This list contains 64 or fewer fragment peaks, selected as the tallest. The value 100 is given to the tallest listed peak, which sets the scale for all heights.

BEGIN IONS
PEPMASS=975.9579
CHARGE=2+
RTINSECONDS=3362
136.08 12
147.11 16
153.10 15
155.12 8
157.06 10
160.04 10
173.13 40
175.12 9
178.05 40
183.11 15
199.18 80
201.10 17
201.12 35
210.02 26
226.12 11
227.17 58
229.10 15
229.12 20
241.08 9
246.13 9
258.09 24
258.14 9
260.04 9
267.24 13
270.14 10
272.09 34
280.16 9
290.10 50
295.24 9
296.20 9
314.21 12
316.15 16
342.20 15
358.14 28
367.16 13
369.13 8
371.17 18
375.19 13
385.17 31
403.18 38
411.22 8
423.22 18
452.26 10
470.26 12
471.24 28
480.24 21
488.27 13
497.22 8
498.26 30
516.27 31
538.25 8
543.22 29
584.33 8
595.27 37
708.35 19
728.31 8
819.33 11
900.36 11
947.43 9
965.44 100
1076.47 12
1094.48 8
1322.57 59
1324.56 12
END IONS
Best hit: LLSSDLPMEPC[Carbamidomethyl]IGDFEK [99%]
Molecular formula: C85H135N19O29S2; Monoisotopic mass: 1949.9115 Da; Matched intensity: 54%; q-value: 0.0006; Neutral mass: 1949.901 Da
Interpreted peaks: y1 (147.11) | y3 (423.22) | y4 (538.25) | y5 (595.27) | y6 (708.35) | y8 (965.44) | y9 (1094.48) | y11 (1322.57) | b2 (227.17) | b3 (314.21) | b5 (516.27) | y2-H2O (258.14) | y8-H2O (947.43) | y9-H2O (1076.47) | b3-H2O (296.20) | b5-H2O (498.26) | a2 (199.18) | a5 (488.27) | internal SSD-H2O (272.09) | internal SSD (290.10) | internal SDL (316.15) | internal PC[Carbamidomethyl]I (371.17) | internal LSSD (403.18) | internal PC[Carbamidomethyl]IGD (543.22) | internal PMEPC[Carbamidomethyl]I (728.31)

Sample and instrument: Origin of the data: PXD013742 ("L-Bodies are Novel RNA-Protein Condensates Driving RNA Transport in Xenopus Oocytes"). The analysed material came from Xenopus laevis. The study isolates L-bodies, RNA-protein condensates involved in RNA localization in Xenopus oocytes, and characterizes their proteome. Cross-linked stage II oocyte lysate was separated by size-exclusion chromatography, and void-volume fraction pools were immunoprecipitated with antibodies against an hnRNP protein or Staufen, or with control IgG, for LC-MS/MS. Formaldehyde cross-linked oocyte lysate, Sephacryl S400 size-exclusion, immunoprecipitation of void fractions, tryptic digestion, C18 Sep-Pak desalting; 90 min reversed-phase C18 gradient on Agilent 1200 HPLC with Q Exactive Plus. The sample: material: oocyte lysate, cross-linked, size-exclusion void-volume fractions; time: stage II oocyte. Digestion: trypsin.